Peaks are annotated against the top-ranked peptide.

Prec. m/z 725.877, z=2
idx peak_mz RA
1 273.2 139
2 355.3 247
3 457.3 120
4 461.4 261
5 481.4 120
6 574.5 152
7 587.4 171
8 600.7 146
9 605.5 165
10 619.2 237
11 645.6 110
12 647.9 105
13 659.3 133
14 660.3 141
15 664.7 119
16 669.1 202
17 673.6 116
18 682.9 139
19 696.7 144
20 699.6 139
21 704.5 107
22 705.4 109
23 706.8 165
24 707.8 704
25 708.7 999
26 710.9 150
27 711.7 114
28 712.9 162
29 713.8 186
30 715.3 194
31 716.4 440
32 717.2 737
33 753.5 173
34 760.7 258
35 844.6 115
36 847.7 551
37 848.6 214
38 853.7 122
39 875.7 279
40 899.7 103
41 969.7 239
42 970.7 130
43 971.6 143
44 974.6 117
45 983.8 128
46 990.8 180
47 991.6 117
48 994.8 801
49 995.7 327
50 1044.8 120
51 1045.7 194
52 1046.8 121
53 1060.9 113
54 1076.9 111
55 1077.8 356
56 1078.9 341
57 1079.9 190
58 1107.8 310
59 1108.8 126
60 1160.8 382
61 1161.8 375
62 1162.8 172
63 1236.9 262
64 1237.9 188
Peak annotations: {"461.4": "y5", "574.5": "y6", "645.6": "y7", "760.7": "y8", "847.7": "y9", "994.8": "y10", "1107.8": "y11", "1236.9": "y12", "619.2": "y12^2+", "990.8": "b9", "673.6": "b6-H2O", "717.2": "precursor-H2O^2+", "848.6": "y9 13C", "995.7": "y10 13C", "1108.8": "y11 13C", "1237.9": "y12 13C"}
Proposed sequence: LTEIFSDALGGEAK [99%]
Mods: none; Chemical formula: C64H103N15O23; Cleavages seen: 8 of 13; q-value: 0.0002; Neutral mass: 1449.739 Da

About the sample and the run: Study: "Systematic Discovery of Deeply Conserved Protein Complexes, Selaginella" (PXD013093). The sample originates from Selaginella moellendorffii. Recorded for this sample: run type: fraction series; material: green tissue; extract: native protein extract, size exclusion chromatography; fraction: SEC fraction 03. The peptides come from proteins digested with trypsin. The instrument used was Orbitrap Fusion Lumos. Fragments were measured at unit resolution, so match them within 0.5 m/z.